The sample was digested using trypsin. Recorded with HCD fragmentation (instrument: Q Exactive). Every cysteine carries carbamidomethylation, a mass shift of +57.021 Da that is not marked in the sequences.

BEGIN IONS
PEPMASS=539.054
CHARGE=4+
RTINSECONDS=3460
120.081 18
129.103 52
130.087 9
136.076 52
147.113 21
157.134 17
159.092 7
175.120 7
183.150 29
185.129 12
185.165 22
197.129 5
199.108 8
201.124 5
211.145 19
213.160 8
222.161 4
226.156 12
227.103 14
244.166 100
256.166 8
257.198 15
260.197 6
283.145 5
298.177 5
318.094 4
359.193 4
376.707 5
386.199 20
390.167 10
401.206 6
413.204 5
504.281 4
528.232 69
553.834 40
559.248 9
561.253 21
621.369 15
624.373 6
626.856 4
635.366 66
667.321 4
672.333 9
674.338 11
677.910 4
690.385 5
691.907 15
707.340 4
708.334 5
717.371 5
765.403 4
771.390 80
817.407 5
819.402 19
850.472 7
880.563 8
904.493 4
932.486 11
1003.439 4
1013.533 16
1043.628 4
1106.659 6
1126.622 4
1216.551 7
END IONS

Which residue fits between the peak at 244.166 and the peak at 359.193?
For a gap of 115.027, the match is aspartate (D), with residue mass 115.027.

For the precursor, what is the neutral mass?
2152.187 Da, obtained as 4 × (m/z − 1.00728).

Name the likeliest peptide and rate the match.
KKPVKVEAPEYIPISDDPK, probability 99%

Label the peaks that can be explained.
129.103 [b2^2+] | 130.087 [y1-NH3] | 136.076 [imm. Y] | 147.113 [y1] | 183.150 [internal IP-CO] | 197.129 [internal PV] | 199.108 [internal PE-CO] | 201.124 [internal IS] | 211.145 [internal IP] | 226.156 [y2-H2O] | 227.103 [internal PE] | 244.166 [y2] | 257.198 [b2] | 298.177 [internal PIS] | 318.094 [internal SDD] | 359.193 [y3] | 386.199 [y7^2+] | 390.167 [internal PEY] | 413.204 [internal PISD] | 528.232 [internal PISDD] | 553.834 [b10^2+] | 561.253 [y5] | 624.373 [internal PVKVEA] | 626.856 [b11-NH3^2+] | 635.366 [b11^2+] | 674.338 [y6] | 691.907 [b12^2+] | 771.390 [y7] | 880.563 [b8] | 1106.659 [b10]

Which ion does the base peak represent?
m/z 244.166 is y2: the last 2 residues (PK), charge 1+.

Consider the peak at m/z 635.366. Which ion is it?
At m/z 635.366: b11^2+, corresponding to the first 11 residues (KKPVKVEAPEY), charge 2+.